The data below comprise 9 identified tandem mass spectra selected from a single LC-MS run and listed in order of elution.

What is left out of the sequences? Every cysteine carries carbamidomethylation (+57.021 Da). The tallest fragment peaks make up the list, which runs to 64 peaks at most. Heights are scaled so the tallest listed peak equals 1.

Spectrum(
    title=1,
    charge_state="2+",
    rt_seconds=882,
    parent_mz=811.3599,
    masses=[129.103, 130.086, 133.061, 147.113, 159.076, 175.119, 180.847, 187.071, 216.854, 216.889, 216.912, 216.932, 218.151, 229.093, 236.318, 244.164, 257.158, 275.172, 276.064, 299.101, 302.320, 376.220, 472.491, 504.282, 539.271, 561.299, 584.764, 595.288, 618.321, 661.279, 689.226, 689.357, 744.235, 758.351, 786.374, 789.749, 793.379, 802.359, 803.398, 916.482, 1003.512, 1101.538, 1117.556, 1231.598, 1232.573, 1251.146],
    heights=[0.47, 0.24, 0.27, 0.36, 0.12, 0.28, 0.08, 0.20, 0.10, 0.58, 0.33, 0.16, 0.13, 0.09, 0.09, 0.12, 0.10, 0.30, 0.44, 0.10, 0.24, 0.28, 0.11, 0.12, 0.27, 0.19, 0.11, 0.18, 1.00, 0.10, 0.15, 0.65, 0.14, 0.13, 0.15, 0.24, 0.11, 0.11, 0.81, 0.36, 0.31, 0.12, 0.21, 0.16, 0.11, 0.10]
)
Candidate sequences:
#1 DCNNNSLNAGGGATGAK with an M+1 precursor (0.98)
PTMs: only the fixed ones | Formula: C61H101N23O27S | Backbone bonds with an ion: 14 of 16 | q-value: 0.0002
Peak labels:
129.103 → y1-H2O
130.086 → y1-NH3
147.113 → y1
159.076 → int. TG
218.151 → y2
229.093 → int. NN
275.172 → y3
276.064 → b2
376.220 → y4
504.282 → y6
561.299 → y7
618.321 → y8
689.357 → y9
786.374 → y10-NH3
803.398 → y10
916.482 → y11
1003.512 → y12
1117.556 → y13
1231.598 → y14

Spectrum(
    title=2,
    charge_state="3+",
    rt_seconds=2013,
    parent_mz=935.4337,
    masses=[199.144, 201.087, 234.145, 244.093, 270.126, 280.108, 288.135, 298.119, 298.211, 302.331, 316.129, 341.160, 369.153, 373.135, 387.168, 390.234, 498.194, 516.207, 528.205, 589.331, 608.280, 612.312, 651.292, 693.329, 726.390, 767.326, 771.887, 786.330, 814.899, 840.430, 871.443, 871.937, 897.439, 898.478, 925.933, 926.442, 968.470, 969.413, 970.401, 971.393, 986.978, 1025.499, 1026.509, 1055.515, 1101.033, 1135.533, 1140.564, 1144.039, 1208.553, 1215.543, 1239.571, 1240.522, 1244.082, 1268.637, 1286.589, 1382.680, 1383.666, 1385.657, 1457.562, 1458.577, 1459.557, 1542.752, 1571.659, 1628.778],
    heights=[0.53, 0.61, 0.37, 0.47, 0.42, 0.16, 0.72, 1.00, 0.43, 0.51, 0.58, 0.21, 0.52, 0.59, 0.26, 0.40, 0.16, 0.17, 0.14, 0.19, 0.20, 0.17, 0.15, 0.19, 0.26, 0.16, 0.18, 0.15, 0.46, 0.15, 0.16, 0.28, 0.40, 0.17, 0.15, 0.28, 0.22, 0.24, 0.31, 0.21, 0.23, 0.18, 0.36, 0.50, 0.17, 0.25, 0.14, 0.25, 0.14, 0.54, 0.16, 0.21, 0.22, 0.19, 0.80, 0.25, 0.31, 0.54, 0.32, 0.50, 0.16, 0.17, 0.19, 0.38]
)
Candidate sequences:
#1 EWAESNNTEISGVVACSAGNHAQGVSK with an M+2 precursor (0.99)
PTMs: only the fixed ones | Formula: C115H180N36O44S | Backbone bonds with an ion: 15 of 26 | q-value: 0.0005
Peak labels:
199.144 → int. VV
201.087 → int. AE
234.145 → y2
288.135 → a2
298.119 → b2-H2O
316.129 → b2
369.153 → b3-H2O
387.168 → b3
390.234 → y4
498.194 → b4-H2O
516.207 → b4
589.331 → y6
608.280 → y12(2+)
693.329 → y14(2+)
726.390 → y7
814.899 → y17(2+)
840.430 → y8
871.443 → y18(2+)
871.937 → y18(2+) 13C
897.439 → y9
1055.515 → y11
1135.533 → y23-NH3(2+)
1144.039 → y23(2+)
1208.553 → y24(2+)
1215.543 → y12
1244.082 → y25(2+)
1286.589 → y13
1385.657 → y14
1628.778 → y17

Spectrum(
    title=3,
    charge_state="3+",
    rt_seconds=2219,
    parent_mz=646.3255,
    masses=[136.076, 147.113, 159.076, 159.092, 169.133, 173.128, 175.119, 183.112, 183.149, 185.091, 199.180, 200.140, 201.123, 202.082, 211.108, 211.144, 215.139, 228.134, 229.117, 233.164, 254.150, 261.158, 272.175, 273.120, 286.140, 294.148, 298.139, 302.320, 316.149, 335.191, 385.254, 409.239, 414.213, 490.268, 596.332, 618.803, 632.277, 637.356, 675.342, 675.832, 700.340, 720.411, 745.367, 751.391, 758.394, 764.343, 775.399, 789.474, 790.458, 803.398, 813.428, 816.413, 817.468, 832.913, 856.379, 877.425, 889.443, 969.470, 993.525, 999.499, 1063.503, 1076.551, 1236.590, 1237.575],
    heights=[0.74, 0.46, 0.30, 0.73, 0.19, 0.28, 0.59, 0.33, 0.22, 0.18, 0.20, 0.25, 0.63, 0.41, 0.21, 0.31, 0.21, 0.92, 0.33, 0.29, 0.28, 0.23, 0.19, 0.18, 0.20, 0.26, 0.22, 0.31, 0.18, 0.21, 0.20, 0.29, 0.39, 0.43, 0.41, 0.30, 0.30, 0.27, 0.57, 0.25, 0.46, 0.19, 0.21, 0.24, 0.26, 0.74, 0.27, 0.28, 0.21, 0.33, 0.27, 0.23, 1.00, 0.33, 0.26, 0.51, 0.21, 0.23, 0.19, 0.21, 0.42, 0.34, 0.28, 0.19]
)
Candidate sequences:
#1 GTLDSLLCAENGKEISTK with an M+1 precursor (0.90)
PTMs: only the fixed ones | Formula: C80H138N22O31S | Backbone bonds with an ion: 8 of 17 | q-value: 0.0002
Peak labels:
147.113 → y1
159.076 → b2
159.092 → y3-H2O(2+)
254.150 → b3-H2O
335.191 → y3
618.803 → y11(2+)
675.342 → y12(2+)
775.399 → y14(2+)
832.913 → y15(2+)
889.443 → y16(2+)
1076.551 → y10
1236.590 → y11

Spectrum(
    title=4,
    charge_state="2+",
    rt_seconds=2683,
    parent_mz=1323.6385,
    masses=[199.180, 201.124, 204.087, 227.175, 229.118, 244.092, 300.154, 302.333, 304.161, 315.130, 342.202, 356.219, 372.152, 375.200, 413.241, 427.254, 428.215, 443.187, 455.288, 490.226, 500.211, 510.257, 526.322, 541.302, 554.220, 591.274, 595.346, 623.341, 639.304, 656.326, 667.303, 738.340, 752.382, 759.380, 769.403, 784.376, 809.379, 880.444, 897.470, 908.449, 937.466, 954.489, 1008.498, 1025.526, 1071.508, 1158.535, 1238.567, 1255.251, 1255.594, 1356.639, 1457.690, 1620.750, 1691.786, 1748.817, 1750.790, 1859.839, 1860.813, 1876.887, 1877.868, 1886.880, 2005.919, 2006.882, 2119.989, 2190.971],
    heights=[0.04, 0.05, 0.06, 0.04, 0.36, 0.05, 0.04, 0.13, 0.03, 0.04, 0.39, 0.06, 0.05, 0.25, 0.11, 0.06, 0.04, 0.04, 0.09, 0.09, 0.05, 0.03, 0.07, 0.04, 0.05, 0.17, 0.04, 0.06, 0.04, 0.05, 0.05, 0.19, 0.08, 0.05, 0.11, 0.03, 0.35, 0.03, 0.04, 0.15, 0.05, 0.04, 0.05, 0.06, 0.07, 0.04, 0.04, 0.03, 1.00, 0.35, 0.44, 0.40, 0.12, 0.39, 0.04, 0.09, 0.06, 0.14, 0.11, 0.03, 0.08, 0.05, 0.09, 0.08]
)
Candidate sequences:
#1 VEIIANEQGAYTTPSYVAFTDAER with an M+1 precursor (0.99)
PTMs: none | Formula: C117H177N29O41 | Backbone bonds with an ion: 21 of 23 | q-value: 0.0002
Peak labels:
199.180 → int. II-CO
201.124 → a2
227.175 → int. II
229.118 → b2
244.092 → int. NE
300.154 → int. TTP
304.161 → y2
315.130 → int. ANE
342.202 → b3
356.219 → int. EII
372.152 → int. NEQ
375.200 → y3
427.254 → int. EIIA
428.215 → int. IANE
443.187 → int. ANEQ
455.288 → b4
490.226 → y4
526.322 → b5
591.274 → y5
623.341 → b6-NH3
738.340 → y6
752.382 → b7-NH3
769.403 → b7
809.379 → y7
880.444 → b8-NH3
897.470 → b8
908.449 → y8
937.466 → b9-NH3
954.489 → b9
1008.498 → b10-NH3
1025.526 → b10
1071.508 → y9
1158.535 → y10
1238.567 → y11-NH3
1255.594 → y11
1356.639 → y12
1457.690 → y13
1620.750 → y14
1691.786 → y15
1748.817 → y16
1859.839 → y17-NH3
1876.887 → y17
2005.919 → y18
2190.971 → y20

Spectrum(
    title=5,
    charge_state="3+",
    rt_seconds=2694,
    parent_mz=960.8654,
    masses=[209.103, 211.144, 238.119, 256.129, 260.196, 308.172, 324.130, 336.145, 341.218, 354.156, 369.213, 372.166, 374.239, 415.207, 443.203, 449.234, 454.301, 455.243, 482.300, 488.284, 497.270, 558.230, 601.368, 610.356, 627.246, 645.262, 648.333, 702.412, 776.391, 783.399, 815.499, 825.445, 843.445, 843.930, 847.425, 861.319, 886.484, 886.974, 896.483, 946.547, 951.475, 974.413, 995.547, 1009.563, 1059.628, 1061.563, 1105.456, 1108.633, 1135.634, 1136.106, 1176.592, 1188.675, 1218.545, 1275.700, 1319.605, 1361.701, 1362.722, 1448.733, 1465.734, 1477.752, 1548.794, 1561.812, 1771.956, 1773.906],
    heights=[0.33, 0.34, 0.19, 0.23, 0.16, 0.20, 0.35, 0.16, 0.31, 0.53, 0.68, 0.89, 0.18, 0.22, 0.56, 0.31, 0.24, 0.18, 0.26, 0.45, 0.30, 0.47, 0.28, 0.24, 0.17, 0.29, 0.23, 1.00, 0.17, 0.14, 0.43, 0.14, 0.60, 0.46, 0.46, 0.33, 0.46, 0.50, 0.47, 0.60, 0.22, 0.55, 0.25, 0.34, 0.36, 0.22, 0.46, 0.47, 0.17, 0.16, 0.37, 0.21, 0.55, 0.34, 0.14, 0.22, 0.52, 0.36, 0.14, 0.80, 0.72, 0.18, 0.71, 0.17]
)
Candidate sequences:
#1 IPSAIQSQAIVPIISGKDTIAQAQSGTGK with an M+1 precursor (0.99)
PTMs: none | Formula: C125H215N35O42 | Backbone bonds with an ion: 17 of 28 | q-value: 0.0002
Peak labels:
211.144 → b2
238.119 → int. PSA-H2O
256.129 → int. PSA
341.218 → a4
369.213 → b4
415.207 → y9-H2O(2+)
449.234 → y5
454.301 → a5
482.300 → b5
497.270 → int. PSAIQ
610.356 → b6
648.333 → y7
776.391 → y8
825.445 → b8
847.425 → y9
886.484 → y18(2+)
896.483 → b9
1009.563 → b10
1061.563 → y11
1108.633 → b11
1135.634 → y23(2+)
1176.592 → y12
1188.675 → b12-NH3
1361.701 → y14
1448.733 → y15
1561.812 → y16
1771.956 → y18

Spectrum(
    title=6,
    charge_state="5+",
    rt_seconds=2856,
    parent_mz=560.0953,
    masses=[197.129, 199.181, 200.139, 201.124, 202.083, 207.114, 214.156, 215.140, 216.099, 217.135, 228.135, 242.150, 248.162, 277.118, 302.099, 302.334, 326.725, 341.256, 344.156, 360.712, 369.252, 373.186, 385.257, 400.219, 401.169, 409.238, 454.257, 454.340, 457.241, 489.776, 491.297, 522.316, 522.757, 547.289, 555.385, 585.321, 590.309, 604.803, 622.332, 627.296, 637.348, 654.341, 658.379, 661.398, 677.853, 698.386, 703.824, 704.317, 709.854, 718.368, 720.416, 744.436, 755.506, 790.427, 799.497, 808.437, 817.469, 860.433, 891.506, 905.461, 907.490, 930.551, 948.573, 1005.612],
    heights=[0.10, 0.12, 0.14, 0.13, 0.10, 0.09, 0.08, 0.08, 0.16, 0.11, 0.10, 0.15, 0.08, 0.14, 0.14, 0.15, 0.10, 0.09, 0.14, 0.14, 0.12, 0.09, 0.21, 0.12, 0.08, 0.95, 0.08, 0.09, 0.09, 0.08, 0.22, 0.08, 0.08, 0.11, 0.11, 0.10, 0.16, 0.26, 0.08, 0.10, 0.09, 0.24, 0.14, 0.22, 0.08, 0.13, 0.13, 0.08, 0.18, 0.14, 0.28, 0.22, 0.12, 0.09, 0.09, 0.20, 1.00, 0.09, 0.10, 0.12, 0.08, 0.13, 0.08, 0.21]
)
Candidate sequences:
#1 IAGSALNAYNSAFEISQQLPPTHPIR with an M+1 precursor (0.85)
#2 none of these (0.15)
PTMs: none | Formula: C125H195N35O38 | Backbone bonds with an ion: 9 of 25 | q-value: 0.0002
Peak labels:
214.156 → a3
216.099 → int. AGS
242.150 → b3
344.156 → int. SQQ
360.712 → y6(2+)
385.257 → y3
400.219 → b5
409.238 → y7(2+)
457.241 → int. ISQQ
522.316 → y4
585.321 → y10-NH3(2+)
637.348 → y11(2+)
698.386 → b8
720.416 → y6
817.469 → y7
930.551 → y8

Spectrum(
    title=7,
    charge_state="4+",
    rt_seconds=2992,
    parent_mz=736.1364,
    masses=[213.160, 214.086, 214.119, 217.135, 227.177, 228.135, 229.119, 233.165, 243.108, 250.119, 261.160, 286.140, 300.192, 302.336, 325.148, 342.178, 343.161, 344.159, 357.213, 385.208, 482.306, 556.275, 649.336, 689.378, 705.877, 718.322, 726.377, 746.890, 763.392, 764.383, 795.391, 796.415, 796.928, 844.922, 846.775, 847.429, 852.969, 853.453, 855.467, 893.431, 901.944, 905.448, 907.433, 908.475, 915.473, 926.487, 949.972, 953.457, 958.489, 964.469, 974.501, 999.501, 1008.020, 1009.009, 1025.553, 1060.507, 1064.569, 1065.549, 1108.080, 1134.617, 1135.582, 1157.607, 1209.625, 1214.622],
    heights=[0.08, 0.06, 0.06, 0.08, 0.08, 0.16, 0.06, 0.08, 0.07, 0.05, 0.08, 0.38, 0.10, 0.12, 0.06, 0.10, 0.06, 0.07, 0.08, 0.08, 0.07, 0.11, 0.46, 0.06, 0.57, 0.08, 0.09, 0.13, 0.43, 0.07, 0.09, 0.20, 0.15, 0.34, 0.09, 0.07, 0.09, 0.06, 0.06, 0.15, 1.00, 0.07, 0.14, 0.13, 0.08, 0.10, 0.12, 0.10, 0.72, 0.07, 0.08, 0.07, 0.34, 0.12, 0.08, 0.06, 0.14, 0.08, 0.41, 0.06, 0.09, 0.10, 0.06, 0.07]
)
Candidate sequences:
#1 GIDVQNVSLVINYDIPREPETYLHR with an M+1 precursor (0.99)
PTMs: none | Formula: C131H206N36O41 | Backbone bonds with an ion: 15 of 24 | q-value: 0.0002
Peak labels:
213.160 → int. LV
214.119 → int. NV
228.135 → int. VQ
229.119 → int. ID
243.108 → int. QN
286.140 → b3
300.192 → int. VSL
342.178 → int. VQN
343.161 → int. DVQ
357.213 → a4
385.208 → b4
649.336 → y10(2+)
689.378 → y5
705.877 → y11(2+)
726.377 → b7
763.392 → y12(2+)
795.391 → b8-H2O
844.922 → y13(2+)
893.431 → y14-NH3(2+)
901.944 → y14(2+)
908.475 → b9-H2O
915.473 → y7
926.487 → b9
949.972 → y15-NH3(2+)
958.489 → y15(2+)
999.501 → y16-NH3(2+)
1008.020 → y16(2+)
1025.553 → b10
1064.569 → y17(2+)
1108.080 → y18(2+)
1157.607 → y19(2+)
1214.622 → y20(2+)

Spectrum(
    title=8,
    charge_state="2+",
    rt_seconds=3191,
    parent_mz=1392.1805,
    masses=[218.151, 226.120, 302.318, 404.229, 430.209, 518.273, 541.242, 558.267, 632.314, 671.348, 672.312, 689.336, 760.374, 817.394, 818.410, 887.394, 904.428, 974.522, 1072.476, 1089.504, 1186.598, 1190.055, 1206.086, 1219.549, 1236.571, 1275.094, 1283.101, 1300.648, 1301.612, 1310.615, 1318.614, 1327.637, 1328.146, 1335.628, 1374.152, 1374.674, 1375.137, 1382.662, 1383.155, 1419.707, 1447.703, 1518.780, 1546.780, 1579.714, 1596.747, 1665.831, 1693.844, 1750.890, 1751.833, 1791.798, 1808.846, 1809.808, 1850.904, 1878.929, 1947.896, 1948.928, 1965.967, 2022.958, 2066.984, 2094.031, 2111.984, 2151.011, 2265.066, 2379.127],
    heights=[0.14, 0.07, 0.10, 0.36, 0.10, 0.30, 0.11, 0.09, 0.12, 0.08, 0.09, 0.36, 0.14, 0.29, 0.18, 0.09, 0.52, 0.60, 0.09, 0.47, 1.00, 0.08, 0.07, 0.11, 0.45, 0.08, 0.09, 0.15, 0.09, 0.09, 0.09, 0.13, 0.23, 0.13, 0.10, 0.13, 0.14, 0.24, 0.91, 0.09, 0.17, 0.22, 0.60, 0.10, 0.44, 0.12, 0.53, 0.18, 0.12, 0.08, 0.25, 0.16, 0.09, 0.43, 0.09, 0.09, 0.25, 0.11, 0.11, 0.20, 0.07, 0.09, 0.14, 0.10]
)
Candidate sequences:
#1 AGPFGQIFRPDNFVFGQSGAGNNWAK with an M+1 precursor (0.99)
PTMs: none | Formula: C128H180N36O35 | Backbone bonds with an ion: 22 of 25 | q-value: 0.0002
Peak labels:
218.151 → y2
226.120 → b3
404.229 → y3
430.209 → b5
518.273 → y4
541.242 → b6-NH3
558.267 → b6
632.314 → y5
671.348 → b7
672.312 → y6-NH3
689.336 → y6
760.374 → y7
817.394 → y8
818.410 → b8
887.394 → y9-NH3
904.428 → y9
974.522 → b9
1072.476 → y11-NH3
1089.504 → y11
1186.598 → b11
1190.055 → b23(2+)
1219.549 → y12-NH3
1236.571 → y12
1283.101 → b24(2+)
1300.648 → b12
1318.614 → b25(2+)
1327.637 → y24(2+)
1328.146 → y24(2+) 13C
1335.628 → y13
1382.662 → prec-H2O(2+)
1383.155 → prec-NH3(2+)
1419.707 → a13
1447.703 → b13
1518.780 → a14
1546.780 → b14
1579.714 → y15-NH3
1596.747 → y15
1693.844 → b15
1750.890 → b16
1791.798 → y17-NH3
1808.846 → y17
1878.929 → b17
1947.896 → y18-NH3
1948.928 → b18-NH3
1965.967 → b18
2022.958 → b19
2094.031 → b20
2111.984 → y19
2151.011 → b21
2265.066 → b22
2379.127 → b23

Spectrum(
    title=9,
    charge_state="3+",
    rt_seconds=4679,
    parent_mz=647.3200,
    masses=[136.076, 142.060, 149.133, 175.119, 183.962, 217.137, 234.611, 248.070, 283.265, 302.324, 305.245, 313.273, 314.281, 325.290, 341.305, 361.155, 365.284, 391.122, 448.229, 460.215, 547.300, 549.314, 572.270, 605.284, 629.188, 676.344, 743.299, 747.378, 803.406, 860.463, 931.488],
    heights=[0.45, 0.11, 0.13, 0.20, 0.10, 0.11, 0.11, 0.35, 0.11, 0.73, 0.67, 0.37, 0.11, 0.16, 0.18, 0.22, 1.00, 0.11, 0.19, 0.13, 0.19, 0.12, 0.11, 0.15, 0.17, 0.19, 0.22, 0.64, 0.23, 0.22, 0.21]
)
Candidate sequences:
#1 SCLMISNTTAIAEVWSR with an M+1 precursor (0.98)
PTMs: only the fixed ones | Formula: C82H135N23O27S2 | Backbone bonds with an ion: 9 of 16 | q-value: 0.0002
Peak labels:
175.119 → y1
248.070 → b2
361.155 → b3
448.229 → y3
547.300 → y4
605.284 → b5
676.344 → y5
747.378 → y6
860.463 → y7

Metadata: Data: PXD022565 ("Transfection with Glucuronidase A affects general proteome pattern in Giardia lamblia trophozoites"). Sample species: Giardia duodenalis assemblage B. Conditions of this sample: strain: WBC6; material: trophozoites; genotype: wild type (untransfected); medium: modified TYI-S-33. Enzyme used for proteolysis: trypsin. Fragmentation: HCD; instrument: Q Exactive HF.